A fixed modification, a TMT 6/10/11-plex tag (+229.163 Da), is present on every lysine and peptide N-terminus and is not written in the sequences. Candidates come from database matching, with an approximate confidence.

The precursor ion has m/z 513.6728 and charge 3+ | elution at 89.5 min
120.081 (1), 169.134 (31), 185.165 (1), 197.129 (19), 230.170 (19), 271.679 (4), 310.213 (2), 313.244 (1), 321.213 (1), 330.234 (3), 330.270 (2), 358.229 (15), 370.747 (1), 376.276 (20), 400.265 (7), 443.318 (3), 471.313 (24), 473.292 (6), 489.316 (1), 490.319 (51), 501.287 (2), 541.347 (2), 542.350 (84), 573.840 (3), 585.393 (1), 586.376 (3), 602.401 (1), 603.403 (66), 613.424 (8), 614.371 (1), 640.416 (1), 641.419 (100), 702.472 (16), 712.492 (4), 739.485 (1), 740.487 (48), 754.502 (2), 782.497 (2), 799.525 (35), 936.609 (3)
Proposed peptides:
* QLAVVPVLNK	99%
Modifications: only the fixed ones
Monoisotopic mass: 1537.9961 Da
Precursor error: +0.3 ppm
Matched intensity: 96%
Precursor neutral mass: 1537.997 Da
Residues whose order the peaks leave open: none
Matched peaks:
internal-VP-CO 169.134
internal-VP 197.129
cleaved tag 230.170
internal-PVL 310.213
a1 330.234
b1 358.229
y1 376.276
y5^2 400.265
a2 443.318
b2 471.313
y2-NH3 473.292
y2 490.319
b3 542.350
y3-H2O 585.393
y3-NH3 586.376
y3 603.403
a4 613.424
b4 641.419
y4 702.472
a5 712.492
b5 740.487
y5-NH3 782.497
y5 799.525
b7 936.609

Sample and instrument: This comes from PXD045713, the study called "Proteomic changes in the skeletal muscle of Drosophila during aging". The sample was sourced from Drosophila melanogaster. Recorded for this sample: run type: fraction series; strain: w1118; material: thorax (skeletal muscle), male; mixed conditions: age 1 week and 8 weeks; fraction: 11. Proteolysis was carried out with trypsin. The measurements used Orbitrap Fusion as the mass spectrometer and HCD for fragmentation.